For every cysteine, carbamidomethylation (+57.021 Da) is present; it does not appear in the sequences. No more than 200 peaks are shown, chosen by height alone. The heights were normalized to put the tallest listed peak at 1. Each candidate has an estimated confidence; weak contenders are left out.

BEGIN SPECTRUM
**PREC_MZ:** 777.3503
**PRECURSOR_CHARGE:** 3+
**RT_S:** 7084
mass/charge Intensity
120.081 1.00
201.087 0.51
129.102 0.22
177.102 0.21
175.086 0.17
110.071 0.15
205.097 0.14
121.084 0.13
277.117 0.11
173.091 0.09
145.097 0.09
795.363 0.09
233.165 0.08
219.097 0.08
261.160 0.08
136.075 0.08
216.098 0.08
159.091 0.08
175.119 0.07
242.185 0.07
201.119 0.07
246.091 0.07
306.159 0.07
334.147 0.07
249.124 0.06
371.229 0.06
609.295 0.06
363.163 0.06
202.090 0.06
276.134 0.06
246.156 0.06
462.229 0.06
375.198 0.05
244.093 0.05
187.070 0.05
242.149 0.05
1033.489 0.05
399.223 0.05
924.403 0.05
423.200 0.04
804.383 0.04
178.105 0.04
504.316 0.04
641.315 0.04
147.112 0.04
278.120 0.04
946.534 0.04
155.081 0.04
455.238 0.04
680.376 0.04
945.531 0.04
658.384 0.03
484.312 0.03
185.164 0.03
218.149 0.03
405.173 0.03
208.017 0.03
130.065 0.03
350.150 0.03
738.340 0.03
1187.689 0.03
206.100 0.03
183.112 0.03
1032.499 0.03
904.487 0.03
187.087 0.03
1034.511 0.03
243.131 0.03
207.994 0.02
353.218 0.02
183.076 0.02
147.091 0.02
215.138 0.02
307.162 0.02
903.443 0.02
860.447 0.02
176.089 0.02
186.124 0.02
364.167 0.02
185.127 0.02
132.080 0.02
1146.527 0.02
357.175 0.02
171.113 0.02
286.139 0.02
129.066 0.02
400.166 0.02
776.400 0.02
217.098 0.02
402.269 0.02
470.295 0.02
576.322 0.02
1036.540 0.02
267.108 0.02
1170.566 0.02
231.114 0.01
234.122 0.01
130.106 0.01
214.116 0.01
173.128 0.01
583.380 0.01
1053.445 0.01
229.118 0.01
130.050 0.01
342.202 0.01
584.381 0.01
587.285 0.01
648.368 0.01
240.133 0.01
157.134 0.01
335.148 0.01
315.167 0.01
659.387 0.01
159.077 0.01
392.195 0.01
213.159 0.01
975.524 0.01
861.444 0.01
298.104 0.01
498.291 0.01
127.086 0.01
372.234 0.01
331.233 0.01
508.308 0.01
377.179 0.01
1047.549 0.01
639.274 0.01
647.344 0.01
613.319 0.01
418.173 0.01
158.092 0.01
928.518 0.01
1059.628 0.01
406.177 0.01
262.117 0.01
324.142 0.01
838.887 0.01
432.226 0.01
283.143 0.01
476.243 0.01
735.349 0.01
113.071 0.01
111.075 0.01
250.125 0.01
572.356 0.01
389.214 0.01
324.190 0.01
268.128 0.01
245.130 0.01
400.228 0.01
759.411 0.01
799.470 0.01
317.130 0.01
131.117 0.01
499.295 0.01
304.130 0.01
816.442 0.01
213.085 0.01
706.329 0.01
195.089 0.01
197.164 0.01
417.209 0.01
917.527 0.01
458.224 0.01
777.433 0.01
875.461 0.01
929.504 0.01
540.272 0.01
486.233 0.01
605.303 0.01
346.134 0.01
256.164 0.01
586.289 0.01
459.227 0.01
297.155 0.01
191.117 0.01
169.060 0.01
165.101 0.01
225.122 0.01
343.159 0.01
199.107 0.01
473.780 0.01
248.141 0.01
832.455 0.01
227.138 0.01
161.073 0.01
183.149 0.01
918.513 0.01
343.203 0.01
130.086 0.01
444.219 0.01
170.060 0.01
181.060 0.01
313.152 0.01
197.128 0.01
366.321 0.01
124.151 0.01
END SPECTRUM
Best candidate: AFVHWYVGEGMEEGEFSEAR (confidence 99%)
PTMs: none
Precursor error: +7.8 ppm
Intensity explained: 31%
Bond coverage: 14 of 19
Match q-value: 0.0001
Measured neutral mass: 2329.029 Da
Residues whose order the peaks leave open: A1-H4, G8-G10
Ion assignments: imm H = 110.071 | imm H isotope = 111.075 | imm F = 120.081 | imm F isotope = 121.084 | imm Y = 136.075 | y1-NH3 = 158.092 | imm W = 159.091 | y1 = 175.119 | a2 = 191.117 | GEG internal = 244.093 | y2 = 246.156 | VGE-H2O internal = 268.128 | VGE internal = 286.139 | VGEG internal = 343.159 | y3 = 375.198 | y4-H2O = 444.219 | b4 = 455.238 | y4 = 462.229 | y5 = 609.295 | a5 = 613.319 | b5 = 641.315 | y6 = 738.340 | y7 = 795.363 | b6 = 804.383 | b7 = 903.443 | y8 = 924.403 | y9 = 1053.445 | b10 = 1146.527

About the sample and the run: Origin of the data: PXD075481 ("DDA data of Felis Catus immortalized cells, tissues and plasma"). This one is from Felis catus. Sample conditions: material: brain tissue; health: healthy. Peptides were produced with trypsin as the protease. Measured on Q Exactive HF (HCD).